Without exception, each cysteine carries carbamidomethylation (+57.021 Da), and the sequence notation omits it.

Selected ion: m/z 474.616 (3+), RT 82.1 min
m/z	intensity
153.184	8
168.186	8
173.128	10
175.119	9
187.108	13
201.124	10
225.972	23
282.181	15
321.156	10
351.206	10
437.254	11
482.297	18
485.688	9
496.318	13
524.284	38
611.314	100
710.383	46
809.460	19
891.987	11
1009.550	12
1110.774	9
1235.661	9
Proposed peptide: VSILSLVVSSVYR
Est. probability: 0.99
Monoisotopic mass: 1420.8290 Da
Matched intensity: 73%
Bond coverage: 7 of 12
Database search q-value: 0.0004
Observed mass: 1420.826 Da
Order taken from the database: V1-S2, I3-L6, V11-Y12
Ions assigned: 173.128 [int. SI-CO], 175.119 [y1], 187.108 [b2], 201.124 [int. SI], 282.181 [b3-H2O], 321.156 [y2-NH3], 437.254 [y3], 482.297 [b5-H2O], 524.284 [y4], 611.314 [y5], 710.383 [y6], 809.460 [y7]

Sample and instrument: Species sampled: Scophthalmus maximus. Sample conditions: material: liver lipid droplets; time: 48 hours post-injection; treatment: PBS injection (control). Digestion: trypsin. Instrument = Q Exactive HF; fragmentation = HCD.